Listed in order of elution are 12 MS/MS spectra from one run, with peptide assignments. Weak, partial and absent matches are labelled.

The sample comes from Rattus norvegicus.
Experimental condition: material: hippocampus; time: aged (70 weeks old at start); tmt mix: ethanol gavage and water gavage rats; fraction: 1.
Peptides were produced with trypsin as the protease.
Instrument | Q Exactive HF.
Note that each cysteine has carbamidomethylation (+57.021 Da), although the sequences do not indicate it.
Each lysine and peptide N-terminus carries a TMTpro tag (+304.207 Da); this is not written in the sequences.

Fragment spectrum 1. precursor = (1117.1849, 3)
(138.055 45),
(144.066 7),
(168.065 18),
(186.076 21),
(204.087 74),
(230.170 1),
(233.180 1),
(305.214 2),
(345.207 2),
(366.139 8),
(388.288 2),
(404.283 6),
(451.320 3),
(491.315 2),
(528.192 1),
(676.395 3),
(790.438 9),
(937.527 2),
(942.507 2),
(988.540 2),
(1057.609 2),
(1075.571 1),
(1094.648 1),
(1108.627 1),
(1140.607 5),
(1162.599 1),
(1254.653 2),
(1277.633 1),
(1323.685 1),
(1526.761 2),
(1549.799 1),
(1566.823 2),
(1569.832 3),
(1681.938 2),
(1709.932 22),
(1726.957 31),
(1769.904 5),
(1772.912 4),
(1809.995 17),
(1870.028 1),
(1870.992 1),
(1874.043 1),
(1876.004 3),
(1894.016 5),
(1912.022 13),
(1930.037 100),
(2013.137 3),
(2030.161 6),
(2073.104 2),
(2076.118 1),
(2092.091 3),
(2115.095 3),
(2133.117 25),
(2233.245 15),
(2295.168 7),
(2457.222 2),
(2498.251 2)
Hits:
1. VSGQNPTSSNK carrying about 1623 Da of N-glycan of unsettled composition: 90%
Neutral mass: 3348.533 Da
Peak annotations:
(138.055 45) HexNAc fragment,
(144.066 7) HexNAc fragment,
(168.065 18) HexNAc-2H2O,
(186.076 21) HexNAc-H2O,
(204.087 74) HexNAc,
(230.170 1) ?,
(233.180 1) ?,
(305.214 2) intact tag,
(345.207 2) ?,
(366.139 8) HexHexNAc,
(388.288 2) ?,
(404.283 6) b1,
(451.320 3) y1,
(491.315 2) b2,
(528.192 1) Hex2HexNAc,
(676.395 3) b4,
(790.438 9) b5,
(937.527 2) y6,
(942.507 2) ?,
(988.540 2) b7,
(1057.609 2) ?,
(1075.571 1) b8,
(1094.648 1) ?,
(1108.627 1) ?,
(1140.607 5) ?,
(1162.599 1) b9,
(1254.653 2) ?,
(1277.633 1) ?,
(1323.685 1) y10,
(1526.761 2) ?,
(1549.799 1) ?,
(1566.823 2) ?,
(1569.832 3) ?,
(1681.938 2) ?,
(1709.932 22) ?,
(1726.957 31) Y0,
(1769.904 5) ?,
(1772.912 4) ?,
(1809.995 17) ?,
(1870.028 1) ?,
(1870.992 1) ?,
(1874.043 1) ?,
(1876.004 3) ?,
(1894.016 5) ?,
(1912.022 13) ?,
(1930.037 100) Y1,
(2013.137 3) ?,
(2030.161 6) ?,
(2073.104 2) ?,
(2076.118 1) ?,
(2092.091 3) ?,
(2115.095 3) ?,
(2133.117 25) Y2,
(2233.245 15) ?,
(2295.168 7) Y3,
(2457.222 2) Y4,
(2498.251 2) ?

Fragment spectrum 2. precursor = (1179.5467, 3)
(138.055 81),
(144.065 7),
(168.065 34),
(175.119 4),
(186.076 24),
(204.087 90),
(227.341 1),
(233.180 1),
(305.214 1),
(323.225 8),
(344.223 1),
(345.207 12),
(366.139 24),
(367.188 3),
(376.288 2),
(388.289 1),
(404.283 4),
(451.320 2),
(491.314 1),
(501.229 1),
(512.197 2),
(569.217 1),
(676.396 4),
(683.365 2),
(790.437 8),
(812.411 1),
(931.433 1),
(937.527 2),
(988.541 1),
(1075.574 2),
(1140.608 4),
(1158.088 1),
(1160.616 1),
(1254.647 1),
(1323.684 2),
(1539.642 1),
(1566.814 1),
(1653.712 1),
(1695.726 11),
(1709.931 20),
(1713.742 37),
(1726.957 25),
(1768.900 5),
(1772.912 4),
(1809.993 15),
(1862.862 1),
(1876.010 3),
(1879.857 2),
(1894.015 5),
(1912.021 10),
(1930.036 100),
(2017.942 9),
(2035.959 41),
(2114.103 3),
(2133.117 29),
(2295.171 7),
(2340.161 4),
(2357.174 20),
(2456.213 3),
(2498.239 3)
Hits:
1. VSGQNPTSSN[+1809.6661]K: 90%
Chemical formula: C130[13C]14H240N22[15N]4O74
Calculated monoisotopic mass: 3535.6167 Da
Bond coverage: 7 of 10
Neutral mass: 3535.618 Da
Peak annotations:
(138.055 81) HexNAc fragment,
(144.065 7) HexNAc fragment,
(168.065 34) HexNAc-2H2O,
(175.119 4) ?,
(186.076 24) HexNAc-H2O,
(204.087 90) HexNAc,
(227.341 1) ?,
(233.180 1) ?,
(305.214 1) intact tag,
(323.225 8) ?,
(344.223 1) ?,
(345.207 12) ?,
(366.139 24) HexHexNAc,
(367.188 3) ?,
(376.288 2) a1,
(388.289 1) ?,
(404.283 4) b1,
(451.320 2) y1,
(491.314 1) b2,
(501.229 1) ?,
(512.197 2) HexHexNAcFuc,
(569.217 1) ?,
(676.396 4) b4,
(683.365 2) ?,
(790.437 8) b5,
(812.411 1) ?,
(931.433 1) ?,
(937.527 2) y6,
(988.541 1) b7,
(1075.574 2) b8,
(1140.608 4) ?,
(1158.088 1) ?,
(1160.616 1) ?,
(1254.647 1) ?,
(1323.684 2) y10,
(1539.642 1) ?,
(1566.814 1) ?,
(1653.712 1) ?,
(1695.726 11) ?,
(1709.931 20) ?,
(1713.742 37) ?,
(1726.957 25) Y0,
(1768.900 5) ?,
(1772.912 4) ?,
(1809.993 15) ?,
(1862.862 1) ?,
(1876.010 3) ?,
(1879.857 2) ?,
(1894.015 5) ?,
(1912.021 10) ?,
(1930.036 100) Y1,
(2017.942 9) ?,
(2035.959 41) ?,
(2114.103 3) ?,
(2133.117 29) Y2,
(2295.171 7) Y3,
(2340.161 4) ?,
(2357.174 20) ?,
(2456.213 3) ?,
(2498.239 3) ?

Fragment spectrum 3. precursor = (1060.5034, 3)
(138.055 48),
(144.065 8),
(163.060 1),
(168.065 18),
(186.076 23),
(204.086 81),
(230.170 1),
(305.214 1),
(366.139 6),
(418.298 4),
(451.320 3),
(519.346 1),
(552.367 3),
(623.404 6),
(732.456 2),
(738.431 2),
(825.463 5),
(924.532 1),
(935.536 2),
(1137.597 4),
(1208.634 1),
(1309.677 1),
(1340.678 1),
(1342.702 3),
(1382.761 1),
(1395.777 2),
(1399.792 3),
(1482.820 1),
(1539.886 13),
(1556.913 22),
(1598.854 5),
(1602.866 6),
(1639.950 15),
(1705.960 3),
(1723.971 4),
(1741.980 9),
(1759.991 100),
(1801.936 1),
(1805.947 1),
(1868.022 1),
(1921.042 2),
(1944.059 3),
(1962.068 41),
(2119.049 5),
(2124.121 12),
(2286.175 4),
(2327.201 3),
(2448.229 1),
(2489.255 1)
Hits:
1. ITN[+1622.5816]VSDATK: 90%
Chemical formula: C117[13C]14H221N17[15N]4O67
Calculated monoisotopic mass: 3178.4883 Da
Bond coverage: 8 of 8
Neutral mass: 3178.488 Da
Peak annotations:
(138.055 48) HexNAc fragment,
(144.065 8) HexNAc fragment,
(163.060 1) ?,
(168.065 18) HexNAc-2H2O,
(186.076 23) HexNAc-H2O,
(204.086 81) HexNAc,
(230.170 1) ?,
(305.214 1) intact tag,
(366.139 6) HexHexNAc,
(418.298 4) b1,
(451.320 3) y1,
(519.346 1) b2,
(552.367 3) y2,
(623.404 6) y3,
(732.456 2) b4,
(738.431 2) y4,
(825.463 5) y5,
(924.532 1) y6,
(935.536 2) ?,
(1137.597 4) ?,
(1208.634 1) ?,
(1309.677 1) ?,
(1340.678 1) ?,
(1342.702 3) ?,
(1382.761 1) ?,
(1395.777 2) ?,
(1399.792 3) ?,
(1482.820 1) ?,
(1539.886 13) ?,
(1556.913 22) Y0,
(1598.854 5) ?,
(1602.866 6) ?,
(1639.950 15) ?,
(1705.960 3) ?,
(1723.971 4) ?,
(1741.980 9) ?,
(1759.991 100) Y1,
(1801.936 1) ?,
(1805.947 1) ?,
(1868.022 1) ?,
(1921.042 2) ?,
(1944.059 3) ?,
(1962.068 41) ?,
(2119.049 5) ?,
(2124.121 12) ?,
(2286.175 4) ?,
(2327.201 3) ?,
(2448.229 1) ?,
(2489.255 1) ?

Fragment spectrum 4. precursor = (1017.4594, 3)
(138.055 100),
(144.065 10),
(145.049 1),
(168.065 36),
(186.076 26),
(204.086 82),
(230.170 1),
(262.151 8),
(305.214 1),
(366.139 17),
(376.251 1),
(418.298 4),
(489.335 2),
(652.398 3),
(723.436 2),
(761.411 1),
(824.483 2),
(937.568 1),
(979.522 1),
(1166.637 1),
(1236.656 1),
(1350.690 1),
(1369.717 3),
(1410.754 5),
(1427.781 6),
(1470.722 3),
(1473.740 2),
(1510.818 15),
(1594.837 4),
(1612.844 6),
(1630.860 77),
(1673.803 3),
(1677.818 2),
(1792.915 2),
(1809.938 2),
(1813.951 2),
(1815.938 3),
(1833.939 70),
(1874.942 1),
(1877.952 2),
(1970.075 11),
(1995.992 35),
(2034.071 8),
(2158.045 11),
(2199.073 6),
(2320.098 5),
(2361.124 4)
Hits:
1. LAYATIN[+1622.5816]DSR: 90%
Chemical formula: C118[13C]7H205N19[15N]2O65
Calculated monoisotopic mass: 3049.3557 Da
Bond coverage: 7 of 9
Neutral mass: 3049.356 Da
Peak annotations:
(138.055 100) HexNAc fragment,
(144.065 10) HexNAc fragment,
(145.049 1) ?,
(168.065 36) HexNAc-2H2O,
(186.076 26) HexNAc-H2O,
(204.086 82) HexNAc,
(230.170 1) ?,
(262.151 8) y2,
(305.214 1) intact tag,
(366.139 17) HexHexNAc,
(376.251 1) ?,
(418.298 4) b1,
(489.335 2) b2,
(652.398 3) b3,
(723.436 2) b4,
(761.411 1) ?,
(824.483 2) b5,
(937.568 1) b6,
(979.522 1) ?,
(1166.637 1) b8,
(1236.656 1) ?,
(1350.690 1) ?,
(1369.717 3) ?,
(1410.754 5) ?,
(1427.781 6) Y0,
(1470.722 3) ?,
(1473.740 2) ?,
(1510.818 15) ?,
(1594.837 4) ?,
(1612.844 6) ?,
(1630.860 77) Y1,
(1673.803 3) ?,
(1677.818 2) ?,
(1792.915 2) ?,
(1809.938 2) ?,
(1813.951 2) ?,
(1815.938 3) ?,
(1833.939 70) Y2,
(1874.942 1) ?,
(1877.952 2) ?,
(1970.075 11) ?,
(1995.992 35) Y3,
(2034.071 8) ?,
(2158.045 11) Y4,
(2199.073 6) ?,
(2320.098 5) Y5,
(2361.124 4) ?

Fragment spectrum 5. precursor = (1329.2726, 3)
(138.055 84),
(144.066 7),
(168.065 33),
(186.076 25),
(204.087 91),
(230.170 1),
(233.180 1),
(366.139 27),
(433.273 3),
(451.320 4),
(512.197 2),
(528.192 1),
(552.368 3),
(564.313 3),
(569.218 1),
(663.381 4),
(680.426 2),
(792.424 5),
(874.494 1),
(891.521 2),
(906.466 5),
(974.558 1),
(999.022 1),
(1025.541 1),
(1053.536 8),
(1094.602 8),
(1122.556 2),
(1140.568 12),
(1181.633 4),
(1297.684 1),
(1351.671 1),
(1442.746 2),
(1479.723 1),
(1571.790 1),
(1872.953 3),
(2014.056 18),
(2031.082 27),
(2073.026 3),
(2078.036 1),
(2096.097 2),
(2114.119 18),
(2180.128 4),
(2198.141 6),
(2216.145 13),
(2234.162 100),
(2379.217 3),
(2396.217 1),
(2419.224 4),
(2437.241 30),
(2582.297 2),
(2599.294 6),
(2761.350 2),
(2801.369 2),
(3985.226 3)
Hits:
1. QMVENFSPNQTK, glycosylated (about 1955 Da of glycan, composition uncertain): 90%
Neutral mass: 3984.796 Da
Peak annotations:
(138.055 84) HexNAc fragment,
(144.066 7) HexNAc fragment,
(168.065 33) HexNAc-2H2O,
(186.076 25) HexNAc-H2O,
(204.087 91) HexNAc,
(230.170 1) ?,
(233.180 1) ?,
(366.139 27) HexHexNAc,
(433.273 3) b1,
(451.320 4) y1,
(512.197 2) ?,
(528.192 1) Hex2HexNAc,
(552.368 3) y2,
(564.313 3) b2,
(569.218 1) ?,
(663.381 4) b3,
(680.426 2) y3,
(792.424 5) b4,
(874.494 1) y5-NH3,
(891.521 2) y5,
(906.466 5) b5,
(974.558 1) ?,
(999.022 1) ?,
(1025.541 1) a6,
(1053.536 8) b6,
(1094.602 8) ?,
(1122.556 2) b7-H2O,
(1140.568 12) b7,
(1181.633 4) ?,
(1297.684 1) ?,
(1351.671 1) b9,
(1442.746 2) ?,
(1479.723 1) b10,
(1571.790 1) ?,
(1872.953 3) ?,
(2014.056 18) ?,
(2031.082 27) Y0,
(2073.026 3) ?,
(2078.036 1) ?,
(2096.097 2) ?,
(2114.119 18) ?,
(2180.128 4) ?,
(2198.141 6) ?,
(2216.145 13) ?,
(2234.162 100) Y1,
(2379.217 3) ?,
(2396.217 1) ?,
(2419.224 4) ?,
(2437.241 30) Y2,
(2582.297 2) ?,
(2599.294 6) Y3,
(2761.350 2) Y4,
(2801.369 2) ?,
(3985.226 3) ?

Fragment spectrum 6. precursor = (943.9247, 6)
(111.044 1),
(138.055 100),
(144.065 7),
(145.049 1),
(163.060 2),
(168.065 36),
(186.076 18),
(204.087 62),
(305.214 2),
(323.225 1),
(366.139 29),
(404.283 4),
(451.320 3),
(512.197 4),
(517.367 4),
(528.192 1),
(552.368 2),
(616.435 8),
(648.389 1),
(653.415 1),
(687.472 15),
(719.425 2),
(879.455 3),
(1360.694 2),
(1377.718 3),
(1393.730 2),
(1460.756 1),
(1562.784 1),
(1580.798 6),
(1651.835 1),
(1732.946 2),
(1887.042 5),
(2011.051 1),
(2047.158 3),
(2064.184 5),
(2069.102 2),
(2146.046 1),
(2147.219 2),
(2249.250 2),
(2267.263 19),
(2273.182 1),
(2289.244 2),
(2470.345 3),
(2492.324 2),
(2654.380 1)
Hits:
1. VLVAPPSEEANTTK with an N-glycan of about 3592 Da, composition not settled, taking the precursor as the M+2 isotope peak: 90%
Neutral mass: 5657.505 Da
Peak annotations:
(111.044 1) ?,
(138.055 100) HexNAc fragment,
(144.065 7) HexNAc fragment,
(145.049 1) ?,
(163.060 2) ?,
(168.065 36) HexNAc-2H2O,
(186.076 18) HexNAc-H2O,
(204.087 62) HexNAc,
(305.214 2) intact tag,
(323.225 1) ?,
(366.139 29) HexHexNAc,
(404.283 4) b1,
(451.320 3) y1,
(512.197 4) HexHexNAcFuc,
(517.367 4) b2,
(528.192 1) Hex2HexNAc,
(552.368 2) y2,
(616.435 8) b3,
(648.389 1) ?,
(653.415 1) y3,
(687.472 15) b4,
(719.425 2) ?,
(879.455 3) ?,
(1360.694 2) y10-NH3,
(1377.718 3) y10,
(1393.730 2) ?,
(1460.756 1) ?,
(1562.784 1) ?,
(1580.798 6) ?,
(1651.835 1) ?,
(1732.946 2) ?,
(1887.042 5) ?,
(2011.051 1) ?,
(2047.158 3) ?,
(2064.184 5) Y0,
(2069.102 2) ?,
(2146.046 1) ?,
(2147.219 2) ?,
(2249.250 2) ?,
(2267.263 19) Y1,
(2273.182 1) ?,
(2289.244 2) ?,
(2470.345 3) Y2,
(2492.324 2) ?,
(2654.380 1) ?

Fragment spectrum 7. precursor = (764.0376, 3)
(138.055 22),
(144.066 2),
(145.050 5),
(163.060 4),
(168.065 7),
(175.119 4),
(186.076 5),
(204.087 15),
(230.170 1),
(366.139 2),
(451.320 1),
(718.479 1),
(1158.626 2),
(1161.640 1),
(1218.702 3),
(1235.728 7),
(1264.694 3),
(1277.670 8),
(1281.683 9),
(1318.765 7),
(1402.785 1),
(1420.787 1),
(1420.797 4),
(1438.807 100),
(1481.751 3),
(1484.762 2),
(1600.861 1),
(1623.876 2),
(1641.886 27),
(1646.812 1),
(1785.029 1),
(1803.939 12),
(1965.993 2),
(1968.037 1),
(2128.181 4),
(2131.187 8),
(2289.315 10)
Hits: no confident match
Neutral mass: 2289.091 Da

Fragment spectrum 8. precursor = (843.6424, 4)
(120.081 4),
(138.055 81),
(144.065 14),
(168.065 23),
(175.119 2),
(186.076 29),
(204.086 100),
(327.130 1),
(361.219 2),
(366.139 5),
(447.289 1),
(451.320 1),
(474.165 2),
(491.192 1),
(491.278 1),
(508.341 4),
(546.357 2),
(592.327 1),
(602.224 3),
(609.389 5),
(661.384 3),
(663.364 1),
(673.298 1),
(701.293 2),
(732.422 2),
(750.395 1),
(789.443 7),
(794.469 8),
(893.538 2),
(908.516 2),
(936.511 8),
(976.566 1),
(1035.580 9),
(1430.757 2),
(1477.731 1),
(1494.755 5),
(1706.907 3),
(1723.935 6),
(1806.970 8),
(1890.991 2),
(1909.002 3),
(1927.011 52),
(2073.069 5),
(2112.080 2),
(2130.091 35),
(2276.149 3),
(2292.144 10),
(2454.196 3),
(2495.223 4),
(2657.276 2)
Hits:
1. GETASLLCN[+1647.6132]ISVR: 90%
Chemical formula: C130[13C]7H232N24[15N]2O68S
Calculated monoisotopic mass: 3370.5392 Da
Bond coverage: 7 of 12
Neutral mass: 3370.540 Da
Peak annotations:
(120.081 4) ?,
(138.055 81) HexNAc fragment,
(144.065 14) HexNAc fragment,
(168.065 23) HexNAc-2H2O,
(175.119 2) y1,
(186.076 29) HexNAc-H2O,
(204.086 100) HexNAc,
(327.130 1) ?,
(361.219 2) y3,
(366.139 5) HexHexNAc,
(447.289 1) ?,
(451.320 1) ?,
(474.165 2) ?,
(491.192 1) ?,
(491.278 1) b2,
(508.341 4) ?,
(546.357 2) ?,
(592.327 1) b3,
(602.224 3) ?,
(609.389 5) ?,
(661.384 3) ?,
(663.364 1) b4,
(673.298 1) ?,
(701.293 2) ?,
(732.422 2) ?,
(750.395 1) b5,
(789.443 7) ?,
(794.469 8) ?,
(893.538 2) ?,
(908.516 2) ?,
(936.511 8) ?,
(976.566 1) b7,
(1035.580 9) ?,
(1430.757 2) ?,
(1477.731 1) ?,
(1494.755 5) ?,
(1706.907 3) ?,
(1723.935 6) Y0,
(1806.970 8) ?,
(1890.991 2) ?,
(1909.002 3) ?,
(1927.011 52) Y1,
(2073.069 5) Y1+Fuc,
(2112.080 2) ?,
(2130.091 35) Y2,
(2276.149 3) Y2+Fuc,
(2292.144 10) Y3,
(2454.196 3) Y4,
(2495.223 4) ?,
(2657.276 2) ?

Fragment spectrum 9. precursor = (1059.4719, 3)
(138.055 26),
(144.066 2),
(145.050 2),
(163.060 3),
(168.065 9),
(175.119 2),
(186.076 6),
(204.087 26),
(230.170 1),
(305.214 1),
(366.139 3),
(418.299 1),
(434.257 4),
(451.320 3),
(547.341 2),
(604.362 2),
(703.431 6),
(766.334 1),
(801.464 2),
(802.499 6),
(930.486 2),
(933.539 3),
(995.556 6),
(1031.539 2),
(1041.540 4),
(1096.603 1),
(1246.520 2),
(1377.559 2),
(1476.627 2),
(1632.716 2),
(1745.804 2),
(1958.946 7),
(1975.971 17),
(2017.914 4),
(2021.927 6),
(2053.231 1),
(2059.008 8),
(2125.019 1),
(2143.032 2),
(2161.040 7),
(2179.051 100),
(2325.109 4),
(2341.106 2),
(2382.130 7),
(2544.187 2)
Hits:
1. ELGVVMYN[+1200.4280]CSCLAR: 90%
Chemical formula: C123[13C]7H215N23[15N]2O59S3
Calculated monoisotopic mass: 3175.3930 Da
Bond coverage: 9 of 13
Neutral mass: 3175.394 Da
Peak annotations:
(138.055 26) HexNAc fragment,
(144.066 2) HexNAc fragment,
(145.050 2) ?,
(163.060 3) ?,
(168.065 9) HexNAc-2H2O,
(175.119 2) y1,
(186.076 6) HexNAc-H2O,
(204.087 26) HexNAc,
(230.170 1) ?,
(305.214 1) intact tag,
(366.139 3) HexHexNAc,
(418.299 1) ?,
(434.257 4) b1,
(451.320 3) ?,
(547.341 2) b2,
(604.362 2) b3,
(703.431 6) b4,
(766.334 1) y6,
(801.464 2) ?,
(802.499 6) b5,
(930.486 2) ?,
(933.539 3) b6,
(995.556 6) ?,
(1031.539 2) ?,
(1041.540 4) ?,
(1096.603 1) b7,
(1246.520 2) ?,
(1377.559 2) ?,
(1476.627 2) ?,
(1632.716 2) ?,
(1745.804 2) ?,
(1958.946 7) ?,
(1975.971 17) Y0,
(2017.914 4) ?,
(2021.927 6) ?,
(2053.231 1) ?,
(2059.008 8) ?,
(2125.019 1) ?,
(2143.032 2) ?,
(2161.040 7) ?,
(2179.051 100) Y1,
(2325.109 4) Y1+Fuc,
(2341.106 2) ?,
(2382.130 7) Y2,
(2544.187 2) Y3

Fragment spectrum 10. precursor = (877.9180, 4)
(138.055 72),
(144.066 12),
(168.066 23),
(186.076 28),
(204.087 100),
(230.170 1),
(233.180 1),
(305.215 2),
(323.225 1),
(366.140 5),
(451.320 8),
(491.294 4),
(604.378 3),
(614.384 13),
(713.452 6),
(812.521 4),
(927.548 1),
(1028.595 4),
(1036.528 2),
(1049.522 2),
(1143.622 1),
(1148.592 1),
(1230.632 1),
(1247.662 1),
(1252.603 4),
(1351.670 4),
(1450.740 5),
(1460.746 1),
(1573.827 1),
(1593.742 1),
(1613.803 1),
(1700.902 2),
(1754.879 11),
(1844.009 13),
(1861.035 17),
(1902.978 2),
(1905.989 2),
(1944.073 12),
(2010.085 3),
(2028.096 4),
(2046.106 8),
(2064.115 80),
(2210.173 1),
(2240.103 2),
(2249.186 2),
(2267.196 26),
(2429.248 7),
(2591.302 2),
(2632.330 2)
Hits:
1. WIN[+1647.6132]DTDVVYK: 90%
Chemical formula: C138[13C]14H240N20[15N]4O68
Calculated monoisotopic mass: 3507.6411 Da
Bond coverage: 9 of 9
Neutral mass: 3507.643 Da
Peak annotations:
(138.055 72) HexNAc fragment,
(144.066 12) HexNAc fragment,
(168.066 23) HexNAc-2H2O,
(186.076 28) HexNAc-H2O,
(204.087 100) HexNAc,
(230.170 1) ?,
(233.180 1) ?,
(305.215 2) intact tag,
(323.225 1) ?,
(366.140 5) HexHexNAc,
(451.320 8) y1,
(491.294 4) b1,
(604.378 3) b2,
(614.384 13) y2,
(713.452 6) y3,
(812.521 4) y4,
(927.548 1) y5,
(1028.595 4) y6,
(1036.528 2) ?,
(1049.522 2) b6,
(1143.622 1) y7,
(1148.592 1) b7,
(1230.632 1) b8-NH3,
(1247.662 1) b8,
(1252.603 4) ?,
(1351.670 4) ?,
(1450.740 5) ?,
(1460.746 1) ?,
(1573.827 1) ?,
(1593.742 1) ?,
(1613.803 1) ?,
(1700.902 2) ?,
(1754.879 11) ?,
(1844.009 13) ?,
(1861.035 17) Y0,
(1902.978 2) ?,
(1905.989 2) ?,
(1944.073 12) ?,
(2010.085 3) ?,
(2028.096 4) ?,
(2046.106 8) ?,
(2064.115 80) Y1,
(2210.173 1) Y1+Fuc,
(2240.103 2) ?,
(2249.186 2) ?,
(2267.196 26) Y2,
(2429.248 7) Y3,
(2591.302 2) Y4,
(2632.330 2) ?

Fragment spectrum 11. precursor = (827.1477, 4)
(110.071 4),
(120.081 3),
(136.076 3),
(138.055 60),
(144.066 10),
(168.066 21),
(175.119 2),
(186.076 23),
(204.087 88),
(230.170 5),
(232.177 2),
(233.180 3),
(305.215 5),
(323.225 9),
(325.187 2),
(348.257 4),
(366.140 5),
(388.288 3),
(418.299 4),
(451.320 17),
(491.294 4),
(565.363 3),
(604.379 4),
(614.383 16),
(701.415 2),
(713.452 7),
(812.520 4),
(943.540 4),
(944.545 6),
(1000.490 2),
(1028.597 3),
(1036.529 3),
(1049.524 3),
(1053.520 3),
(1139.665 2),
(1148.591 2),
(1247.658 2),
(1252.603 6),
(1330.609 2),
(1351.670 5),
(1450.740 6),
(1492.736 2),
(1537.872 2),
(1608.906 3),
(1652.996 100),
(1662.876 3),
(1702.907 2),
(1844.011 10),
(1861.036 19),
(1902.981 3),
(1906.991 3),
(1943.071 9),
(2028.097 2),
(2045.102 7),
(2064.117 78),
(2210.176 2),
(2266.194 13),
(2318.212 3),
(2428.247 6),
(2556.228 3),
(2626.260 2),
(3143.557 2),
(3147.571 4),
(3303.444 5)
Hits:
1. WIN[+1444.5339]DTDVVYK: 90%
Chemical formula: C130[13C]14H227N19[15N]4O63
Calculated monoisotopic mass: 3304.5617 Da
Bond coverage: 7 of 9
Neutral mass: 3304.562 Da
Peak annotations:
(110.071 4) ?,
(120.081 3) ?,
(136.076 3) imm. Y,
(138.055 60) HexNAc fragment,
(144.066 10) HexNAc fragment,
(168.066 21) HexNAc-2H2O,
(175.119 2) ?,
(186.076 23) HexNAc-H2O,
(204.087 88) HexNAc,
(230.170 5) ?,
(232.177 2) ?,
(233.180 3) ?,
(305.215 5) intact tag,
(323.225 9) ?,
(325.187 2) ?,
(348.257 4) ?,
(366.140 5) HexHexNAc,
(388.288 3) ?,
(418.299 4) ?,
(451.320 17) y1,
(491.294 4) b1,
(565.363 3) ?,
(604.379 4) b2,
(614.383 16) y2,
(701.415 2) ?,
(713.452 7) y3,
(812.520 4) y4,
(943.540 4) ?,
(944.545 6) ?,
(1000.490 2) ?,
(1028.597 3) y6,
(1036.529 3) ?,
(1049.524 3) b6,
(1053.520 3) ?,
(1139.665 2) ?,
(1148.591 2) b7,
(1247.658 2) b8,
(1252.603 6) ?,
(1330.609 2) ?,
(1351.670 5) ?,
(1450.740 6) ?,
(1492.736 2) ?,
(1537.872 2) ?,
(1608.906 3) ?,
(1652.996 100) ?,
(1662.876 3) ?,
(1702.907 2) ?,
(1844.011 10) ?,
(1861.036 19) Y0,
(1902.981 3) ?,
(1906.991 3) ?,
(1943.071 9) ?,
(2028.097 2) ?,
(2045.102 7) ?,
(2064.117 78) Y1,
(2210.176 2) Y1+Fuc,
(2266.194 13) ?,
(2318.212 3) ?,
(2428.247 6) ?,
(2556.228 3) ?,
(2626.260 2) ?,
(3143.557 2) ?,
(3147.571 4) ?,
(3303.444 5) ?

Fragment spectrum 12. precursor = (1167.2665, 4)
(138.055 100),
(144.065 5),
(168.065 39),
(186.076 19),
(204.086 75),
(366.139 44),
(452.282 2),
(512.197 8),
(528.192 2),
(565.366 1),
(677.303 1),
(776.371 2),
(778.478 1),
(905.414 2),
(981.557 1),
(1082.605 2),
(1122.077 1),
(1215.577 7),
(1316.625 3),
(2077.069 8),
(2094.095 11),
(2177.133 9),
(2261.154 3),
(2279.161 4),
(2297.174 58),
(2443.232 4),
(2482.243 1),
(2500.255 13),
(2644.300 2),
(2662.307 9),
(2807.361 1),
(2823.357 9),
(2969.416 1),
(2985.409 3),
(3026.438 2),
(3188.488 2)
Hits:
1. FLNVTPNVEVNVECR plus an N-glycan near 2571 Da; its composition is open, taking the precursor as the M+1 isotope peak: 90%
Neutral mass: 4665.037 Da
Peak annotations:
(138.055 100) HexNAc fragment,
(144.065 5) HexNAc fragment,
(168.065 39) HexNAc-2H2O,
(186.076 19) HexNAc-H2O,
(204.086 75) HexNAc,
(366.139 44) HexHexNAc,
(452.282 2) b1,
(512.197 8) HexHexNAcFuc,
(528.192 2) Hex2HexNAc,
(565.366 1) b2,
(677.303 1) y5,
(776.371 2) y6,
(778.478 1) b4,
(905.414 2) y7,
(981.557 1) ?,
(1082.605 2) ?,
(1122.077 1) ?,
(1215.577 7) y10,
(1316.625 3) y11,
(2077.069 8) ?,
(2094.095 11) Y0,
(2177.133 9) ?,
(2261.154 3) ?,
(2279.161 4) ?,
(2297.174 58) Y1,
(2443.232 4) Y1+Fuc,
(2482.243 1) ?,
(2500.255 13) Y2,
(2644.300 2) ?,
(2662.307 9) Y3,
(2807.361 1) ?,
(2823.357 9) ?,
(2969.416 1) ?,
(2985.409 3) ?,
(3026.438 2) ?,
(3188.488 2) ?